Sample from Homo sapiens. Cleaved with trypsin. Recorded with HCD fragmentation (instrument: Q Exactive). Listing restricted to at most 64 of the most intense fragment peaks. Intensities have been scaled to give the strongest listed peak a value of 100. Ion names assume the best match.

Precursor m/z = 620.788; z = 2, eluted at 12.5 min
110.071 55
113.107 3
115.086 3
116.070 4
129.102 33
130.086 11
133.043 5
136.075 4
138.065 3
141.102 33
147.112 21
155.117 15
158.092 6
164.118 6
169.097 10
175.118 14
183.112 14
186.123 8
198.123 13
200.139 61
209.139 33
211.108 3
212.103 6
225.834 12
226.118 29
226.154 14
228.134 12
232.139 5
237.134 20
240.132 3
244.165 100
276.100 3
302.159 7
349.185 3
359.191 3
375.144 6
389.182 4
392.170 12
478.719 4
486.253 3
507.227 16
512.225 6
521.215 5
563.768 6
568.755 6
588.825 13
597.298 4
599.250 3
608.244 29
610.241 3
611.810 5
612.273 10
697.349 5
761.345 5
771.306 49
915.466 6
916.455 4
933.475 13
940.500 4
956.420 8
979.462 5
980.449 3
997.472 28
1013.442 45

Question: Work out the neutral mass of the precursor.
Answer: 1239.561 Da, from (m/z − 1.00728) × 2.

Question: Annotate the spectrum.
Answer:
* 133.043 = imm C(cam)
* 136.075 = imm Y
* 158.092 = y1-NH3
* 175.118 = y1
* 200.139 = a2
* 211.108 = b2-NH3
* 228.134 = b2
* 232.139 = y2
* 375.144 = y3-NH3
* 392.170 = y3
* 478.719 = y7++
* 507.227 = y8++
* 521.215 = y4
* 563.768 = y9++
* 608.244 = y5
* 612.273 = prec-NH3++
* 771.306 = y6
* 956.420 = y7
* 1013.442 = y8

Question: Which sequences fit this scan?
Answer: NIGK[Carbamidomethyl]YSEC[Carbamidomethyl]GR, strong, 90%

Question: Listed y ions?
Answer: y1, y2, y3, y4, y5, y6, y7, y8 and y9.